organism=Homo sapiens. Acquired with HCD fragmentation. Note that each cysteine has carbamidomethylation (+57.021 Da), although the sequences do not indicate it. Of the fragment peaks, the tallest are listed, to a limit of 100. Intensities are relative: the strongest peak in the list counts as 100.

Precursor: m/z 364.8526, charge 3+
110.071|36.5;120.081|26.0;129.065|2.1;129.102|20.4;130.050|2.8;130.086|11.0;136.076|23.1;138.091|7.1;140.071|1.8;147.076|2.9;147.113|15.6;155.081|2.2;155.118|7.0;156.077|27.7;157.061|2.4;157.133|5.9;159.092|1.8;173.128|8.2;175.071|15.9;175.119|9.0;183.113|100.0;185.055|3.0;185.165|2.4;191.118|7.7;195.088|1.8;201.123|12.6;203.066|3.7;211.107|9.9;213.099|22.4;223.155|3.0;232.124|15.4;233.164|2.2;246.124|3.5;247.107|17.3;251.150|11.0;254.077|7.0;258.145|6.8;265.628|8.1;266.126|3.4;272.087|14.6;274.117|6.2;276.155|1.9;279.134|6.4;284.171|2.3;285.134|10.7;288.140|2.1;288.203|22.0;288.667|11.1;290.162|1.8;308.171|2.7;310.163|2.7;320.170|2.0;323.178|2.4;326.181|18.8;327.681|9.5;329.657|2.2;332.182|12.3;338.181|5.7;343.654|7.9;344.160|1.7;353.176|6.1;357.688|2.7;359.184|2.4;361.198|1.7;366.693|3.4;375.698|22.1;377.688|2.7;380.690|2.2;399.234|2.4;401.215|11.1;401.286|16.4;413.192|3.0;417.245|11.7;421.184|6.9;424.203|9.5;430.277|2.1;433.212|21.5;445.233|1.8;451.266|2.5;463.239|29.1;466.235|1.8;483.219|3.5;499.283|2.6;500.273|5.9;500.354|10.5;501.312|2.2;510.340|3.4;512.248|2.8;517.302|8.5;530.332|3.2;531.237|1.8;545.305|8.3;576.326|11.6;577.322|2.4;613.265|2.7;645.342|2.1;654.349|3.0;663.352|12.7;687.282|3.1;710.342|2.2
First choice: EVNSSLHLGH
Assignment confidence: almost certain
Modifications: none; Calculated mass: 1091.5360 Da; Precursor mass error: -0.0 ppm; Bond coverage: 7 of 9; Organism: Homo sapiens; Precursor neutral mass: 1091.536 Da; Residues whose order the peaks leave open: E1-N3
Peak labels: 156.08: y1 | 213.10: y2 | 326.18: y3 | 463.24: y4 | 232.12: y4++ | 576.33: y5 | 288.67: y5++ | 663.35: y6 | 332.18: y6++ | 375.70: y7++ | 195.09: y2-H2O | 308.17: y3-H2O | 445.23: y4-H2O | 645.34: y6-H2O | 323.18: y6-H2O++ | 366.69: y7-H2O++ | 424.20: y8-NH3++ | 211.11: b2-H2O | 201.12: a2 | 320.17: int. SLH-H2O | 338.18: int. SLH | 451.27: int. SLHL | 110.07: immonium H